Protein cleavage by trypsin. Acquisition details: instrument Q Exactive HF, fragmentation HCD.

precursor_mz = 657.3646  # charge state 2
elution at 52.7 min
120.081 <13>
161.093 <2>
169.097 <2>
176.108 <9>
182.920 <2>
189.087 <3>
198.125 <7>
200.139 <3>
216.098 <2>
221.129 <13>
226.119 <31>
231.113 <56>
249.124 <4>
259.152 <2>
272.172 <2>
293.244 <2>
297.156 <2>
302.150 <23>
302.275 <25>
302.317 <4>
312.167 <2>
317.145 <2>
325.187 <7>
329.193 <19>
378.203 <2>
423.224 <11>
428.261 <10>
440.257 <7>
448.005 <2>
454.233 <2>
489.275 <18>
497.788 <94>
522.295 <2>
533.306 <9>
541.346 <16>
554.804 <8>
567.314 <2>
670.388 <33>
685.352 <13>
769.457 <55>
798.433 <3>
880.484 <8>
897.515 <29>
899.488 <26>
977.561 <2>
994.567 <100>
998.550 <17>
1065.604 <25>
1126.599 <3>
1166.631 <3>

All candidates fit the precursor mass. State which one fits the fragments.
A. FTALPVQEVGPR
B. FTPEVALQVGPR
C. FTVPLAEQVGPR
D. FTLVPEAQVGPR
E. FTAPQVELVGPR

Final answer: E, FTAPQVELVGPR. How many b and y ions match? 10 for A, 7 for B, 8 for C, 7 for D and 12 for E.

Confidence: high, 99%
Fragment ions:
  120.081 Imm-F
  169.097 AP internal
  198.125 PQ-CO internal
  221.129 a(2)
  226.119 PQ internal
  231.113 b(2)-H2O
  249.124 b(2)
  272.172 y(2)
  297.156 APQ internal
  302.150 b(3)-H2O
  312.167 y(3)-NH3
  325.187 PQV internal
  329.193 y(3)
  428.261 y(4)
  440.257 y(8)-H2O^2
  454.233 PQVE internal
  489.275 y(9)-NH3^2
  497.788 y(9)^2
  533.306 y(10)^2
  541.346 y(5)
  567.314 PQVEL internal
  670.388 y(6)
  769.457 y(7)
  880.484 y(8)-NH3
  897.515 y(8)
  994.567 y(9)
  1065.604 y(10)
Further peaks fit a co-eluting peptide: TSQVTLYVFEK, 2+, precursor 657.85. Ions: b(2) 189.087, b(3) 317.145, y(3) 423.224, y(4) 522.295, y(5) 685.352, y(7) 899.488, y(8) 998.550